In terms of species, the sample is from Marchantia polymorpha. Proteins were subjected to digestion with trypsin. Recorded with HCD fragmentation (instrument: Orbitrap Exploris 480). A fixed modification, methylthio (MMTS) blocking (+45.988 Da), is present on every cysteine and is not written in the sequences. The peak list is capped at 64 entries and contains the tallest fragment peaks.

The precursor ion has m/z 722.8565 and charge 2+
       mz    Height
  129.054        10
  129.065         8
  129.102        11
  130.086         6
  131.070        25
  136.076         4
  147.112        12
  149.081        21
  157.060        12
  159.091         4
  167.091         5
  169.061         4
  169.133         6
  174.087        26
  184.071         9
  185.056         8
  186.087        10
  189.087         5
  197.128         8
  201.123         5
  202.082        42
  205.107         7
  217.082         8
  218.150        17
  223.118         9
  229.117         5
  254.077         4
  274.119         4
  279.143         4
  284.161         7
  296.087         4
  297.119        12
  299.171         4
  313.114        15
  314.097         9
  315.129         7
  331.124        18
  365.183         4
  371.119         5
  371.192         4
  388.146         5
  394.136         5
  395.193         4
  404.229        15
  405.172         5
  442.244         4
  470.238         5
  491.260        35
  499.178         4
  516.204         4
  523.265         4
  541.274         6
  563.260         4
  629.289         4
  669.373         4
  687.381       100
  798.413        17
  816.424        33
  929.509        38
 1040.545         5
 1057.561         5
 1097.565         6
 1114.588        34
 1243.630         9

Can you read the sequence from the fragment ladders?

The 2+ precursor ion, m/z 722.8565, has neutral mass 1443.698 Da.

Reading from the C-terminal end, the y series starts at water plus a proton (19.018):
y1 147.112: +128.094 = K
y2 218.150: +71.038 = A
y3 404.229: +186.079 = W
y4 491.260: +87.031 = S
y6 687.381: +196.121 = tentatively P + V, order unknown
y7 816.424: +129.043 = E
y8 929.509: +113.085 = L/I
y9 1057.561: +128.052 = Q
y10 1114.588: +57.027 = G
y11 1243.630: +129.042 = E
Whole peptide (MH+) minus the last y ion: 201.08 = tentatively N + S, order unknown

Reading from the N-terminal end, the b series starts at a proton (1.007):
b2 202.082: +201.075 = tentatively N + S, order unknown
b3 331.124: +129.042 = E
b4 388.146: +57.022 = G
b5 516.204: +128.058 = Q
b6 629.289: +113.085 = L/I

These steps get as far as <gap 201.075>EGQLE<gap 196.121>SWAK, leaving the gaps open. Any L could be I.

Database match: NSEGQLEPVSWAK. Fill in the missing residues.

201.075 Da is NS, whose residues add up to 201.075.
196.121 Da is PV, whose residues add up to 196.121.
The peptide's calculated mass is 1443.699 Da.

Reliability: very high
What each peak is: 129.102 is y1-18 | 130.086 is y1-17 | 147.112 is y1 | 159.091 is imm W | 169.133 is internal-PV-28 | 174.087 is a2 | 184.071 is b2-18 | 185.056 is b2-17 | 186.087 is internal-GQ | 189.087 is internal-SE-28 | 197.128 is internal-PV | 201.123 is y2-17 | 202.082 is b2 | 217.082 is internal-SE | 218.150 is y2 | 274.119 is internal-SW | 284.161 is internal-PVS | 297.119 is internal-EGQ-18 | 299.171 is internal-GQL | 313.114 is b3-18 | 314.097 is b3-17 | 315.129 is internal-EGQ | 331.124 is b3 | 371.119 is b4-17 | 371.192 is internal-QLE | 388.146 is b4 | 404.229 is y3 | 470.238 is internal-PVSW | 491.260 is y4 | 499.178 is b5-17 | 516.204 is b5 | 541.274 is internal-PVSWA | 629.289 is b6 | 669.373 is y6-18 | 687.381 is y6 | 798.413 is y7-18 | 816.424 is y7 | 929.509 is y8 | 1040.545 is y9-17 | 1057.561 is y9 | 1097.565 is y10-17 | 1114.588 is y10 | 1243.630 is y11